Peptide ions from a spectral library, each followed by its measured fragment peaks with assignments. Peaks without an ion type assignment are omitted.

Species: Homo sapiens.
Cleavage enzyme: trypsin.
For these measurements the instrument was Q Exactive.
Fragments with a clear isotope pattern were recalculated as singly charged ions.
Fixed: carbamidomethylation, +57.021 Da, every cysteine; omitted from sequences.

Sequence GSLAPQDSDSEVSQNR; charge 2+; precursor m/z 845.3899
101.071,11 [imm(Q)]; 112.087,8 [imm(R-NH3)]; 158.093,12 [y1-NH3]; 175.119,73 [y1]; 240.135,100 [b3-H2O]; 258.146,53 [b3]; 301.187,15 [a4]; 329.183,14 [b4]
341.145,14 [PQD internal]; 504.253,28 [y4]; 543.206,6 [PQDSD internal]; 603.310,18 [y5]; 672.779,21 [y12-NH3^2+]; 819.383,23 [y7]; 1021.437,23 [y9]; 1136.476,39 [y10]
1361.586,70 [y12]
Conf.: 99%